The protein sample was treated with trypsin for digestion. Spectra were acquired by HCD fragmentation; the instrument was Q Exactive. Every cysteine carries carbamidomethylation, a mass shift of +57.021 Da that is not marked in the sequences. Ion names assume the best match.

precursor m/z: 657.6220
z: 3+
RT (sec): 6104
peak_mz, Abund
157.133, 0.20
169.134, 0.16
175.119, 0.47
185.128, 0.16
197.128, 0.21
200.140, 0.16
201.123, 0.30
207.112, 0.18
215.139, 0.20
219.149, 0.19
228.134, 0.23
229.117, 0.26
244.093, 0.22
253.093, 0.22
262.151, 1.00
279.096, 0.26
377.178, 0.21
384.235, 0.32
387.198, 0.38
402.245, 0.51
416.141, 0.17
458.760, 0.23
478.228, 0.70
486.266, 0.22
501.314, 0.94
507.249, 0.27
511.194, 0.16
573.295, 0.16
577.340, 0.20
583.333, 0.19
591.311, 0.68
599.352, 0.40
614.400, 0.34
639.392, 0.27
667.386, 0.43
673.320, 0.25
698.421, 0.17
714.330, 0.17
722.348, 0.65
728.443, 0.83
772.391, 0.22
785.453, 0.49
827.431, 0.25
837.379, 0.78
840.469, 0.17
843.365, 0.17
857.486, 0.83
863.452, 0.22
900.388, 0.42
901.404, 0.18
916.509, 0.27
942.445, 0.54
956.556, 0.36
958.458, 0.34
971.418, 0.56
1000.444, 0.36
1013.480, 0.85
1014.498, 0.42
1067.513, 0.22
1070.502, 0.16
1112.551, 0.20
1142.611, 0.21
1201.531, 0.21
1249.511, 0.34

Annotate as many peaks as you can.
y1 +R (175.119), y2 +S (262.151), y3 +D (377.178), y4 +T (478.228), y5 +L (591.311), y6 +M (722.348), y7 +D (837.379), y8 +Y (1000.444), b6 (714.330), b7 +E (843.365), b8 +G (900.388), b9 +A (971.418), b11 +YD (1249.511), y5-H2O (573.295), a2 (215.139)

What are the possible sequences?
{"IEHGNYEGAYDMLTDSR": 0.99}